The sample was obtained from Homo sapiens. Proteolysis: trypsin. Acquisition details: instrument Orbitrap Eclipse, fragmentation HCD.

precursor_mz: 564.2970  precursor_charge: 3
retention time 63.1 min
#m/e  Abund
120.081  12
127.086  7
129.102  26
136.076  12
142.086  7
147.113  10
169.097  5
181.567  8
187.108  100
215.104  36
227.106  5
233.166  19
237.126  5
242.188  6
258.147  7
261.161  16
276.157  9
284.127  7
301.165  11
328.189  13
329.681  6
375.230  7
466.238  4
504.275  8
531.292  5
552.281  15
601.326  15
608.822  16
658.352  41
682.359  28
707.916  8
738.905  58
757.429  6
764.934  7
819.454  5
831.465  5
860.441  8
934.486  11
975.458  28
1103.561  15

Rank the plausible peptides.
DVLFLKDCVGPEVEK
Estimated probability: 99%

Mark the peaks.
- 147.113: y1+
- 276.157: y2+
- 375.230: y3+
- 504.275: y4+
- 601.326: y5+
- 301.165: y5++
- 658.352: y6+
- 329.681: y6++
- 757.429: y7+
- 860.441: y8+
- 975.458: y9+
- 1103.561: y10+
- 552.281: y10++
- 608.822: y11++
- 682.359: y12++
- 738.905: y13++
- 215.104: b2+
- 328.189: b3+
- 831.465: b7+
- 934.486: b8+
- 258.147: y2-H2O+
- 187.108: a2+
- 227.106: internal PE
- 242.188: internal LK
- 284.127: internal GPE
- 120.081: imm(F)

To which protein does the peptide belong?
Phosphoglycerate kinase 1 (PGK1, P00558), residues 92 to 106.